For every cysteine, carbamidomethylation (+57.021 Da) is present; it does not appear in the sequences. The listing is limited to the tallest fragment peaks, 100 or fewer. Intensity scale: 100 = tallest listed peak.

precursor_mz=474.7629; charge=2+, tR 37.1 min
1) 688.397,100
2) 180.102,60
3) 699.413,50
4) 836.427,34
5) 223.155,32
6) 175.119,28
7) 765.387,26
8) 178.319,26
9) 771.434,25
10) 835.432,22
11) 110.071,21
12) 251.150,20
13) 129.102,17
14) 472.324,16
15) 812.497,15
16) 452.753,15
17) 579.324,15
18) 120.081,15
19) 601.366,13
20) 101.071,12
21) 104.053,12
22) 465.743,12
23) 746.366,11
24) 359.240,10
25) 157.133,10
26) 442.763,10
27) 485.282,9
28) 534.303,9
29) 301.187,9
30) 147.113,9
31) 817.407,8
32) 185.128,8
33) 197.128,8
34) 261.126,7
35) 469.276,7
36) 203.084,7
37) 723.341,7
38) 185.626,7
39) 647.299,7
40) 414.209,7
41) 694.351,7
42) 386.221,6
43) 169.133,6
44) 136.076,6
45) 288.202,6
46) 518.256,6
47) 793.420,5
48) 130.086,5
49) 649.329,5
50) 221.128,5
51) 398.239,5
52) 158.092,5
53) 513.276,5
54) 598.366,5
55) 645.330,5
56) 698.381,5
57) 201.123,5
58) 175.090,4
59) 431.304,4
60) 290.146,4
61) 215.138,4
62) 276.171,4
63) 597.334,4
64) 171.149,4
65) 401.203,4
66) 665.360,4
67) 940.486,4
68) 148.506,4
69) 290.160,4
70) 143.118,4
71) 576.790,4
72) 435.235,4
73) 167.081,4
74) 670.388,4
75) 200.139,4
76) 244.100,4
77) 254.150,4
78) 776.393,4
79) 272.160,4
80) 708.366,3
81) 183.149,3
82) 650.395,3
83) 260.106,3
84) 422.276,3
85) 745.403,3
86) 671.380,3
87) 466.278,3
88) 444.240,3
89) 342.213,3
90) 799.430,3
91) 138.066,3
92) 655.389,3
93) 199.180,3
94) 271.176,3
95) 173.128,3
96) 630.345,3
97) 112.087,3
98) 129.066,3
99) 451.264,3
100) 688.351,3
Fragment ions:
| m/z | ion |
|---|---|
| 175.119 | y1 +R |
| 288.202 | y2 +I |
| 359.240 | y3 +A |
| 472.324 | y4 +I |
| 601.366 | y5 +E |
| 301.187 | y5^2+ |
| 688.397 | y6 +S |
| 835.432 | y7 +M(+15.99) |
| 261.126 | b2 +IM(+15.99) |
| 158.092 | y1-17 |
| 271.176 | y2-17 |
| 342.213 | y3-17 |
| 670.388 | y6-18 |
| 771.434 | y7-64 |
| 197.128 | b2-64 |
| 442.763 | precursor-64^2+ |
| 401.203 | internal SEIA |
| 104.053 | immonium M |
| 112.087 | immonium R-17 |
Possible identities:
#1 IM(+15.99)SEIAIR [moderate, 75%]
#2 IM(+15.99)SEIALR [very weak, 25%]
Observed mass: 947.511 Da
Further peaks fit a co-eluting peptide: HITLPGVGR, charge 2, m/z 475.28; its peaks: b2 251.150, y5 485.282, y6 598.366, y7 699.413, y8 812.497

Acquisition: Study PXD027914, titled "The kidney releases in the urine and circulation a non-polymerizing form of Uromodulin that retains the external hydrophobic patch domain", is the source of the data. The protease here was trypsin. Acquired with HCD fragmentation.